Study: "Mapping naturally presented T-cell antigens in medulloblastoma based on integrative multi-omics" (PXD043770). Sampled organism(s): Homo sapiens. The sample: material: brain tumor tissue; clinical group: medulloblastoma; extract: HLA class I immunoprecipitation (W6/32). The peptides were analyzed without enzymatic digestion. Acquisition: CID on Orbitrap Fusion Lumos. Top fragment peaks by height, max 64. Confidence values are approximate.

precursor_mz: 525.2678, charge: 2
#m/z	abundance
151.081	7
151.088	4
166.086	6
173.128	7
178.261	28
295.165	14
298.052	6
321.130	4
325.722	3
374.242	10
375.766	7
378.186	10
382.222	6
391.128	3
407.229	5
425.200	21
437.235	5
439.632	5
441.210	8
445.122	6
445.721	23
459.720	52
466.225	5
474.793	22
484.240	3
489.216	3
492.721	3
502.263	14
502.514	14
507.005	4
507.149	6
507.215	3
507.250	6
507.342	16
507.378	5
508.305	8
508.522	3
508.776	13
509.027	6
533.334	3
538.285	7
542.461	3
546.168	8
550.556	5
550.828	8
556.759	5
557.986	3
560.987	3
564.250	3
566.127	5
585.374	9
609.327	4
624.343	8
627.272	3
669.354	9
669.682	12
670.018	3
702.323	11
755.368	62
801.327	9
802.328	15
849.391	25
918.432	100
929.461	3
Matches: {"(ac)-AQQAADKYL": "85%"}
PTMs: acetylation on the N-terminus; Calculated monoisotopic mass: 1048.5189 Da; Mass error: +2.0 ppm; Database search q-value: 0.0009; Source protein: Myosin-9 (MYH9, P35579); Residues: 2-10; Organism: Homo sapiens; Observed mass: 1048.521 Da; Residues whose order the peaks leave open: A1-A4
Labelled peaks:
ion	m/z
b8	918.432
b7	755.368
b8^2	459.720
y2	295.165
b7^2	378.186
b4	441.210
y4	538.285
y5	609.327
b6	627.272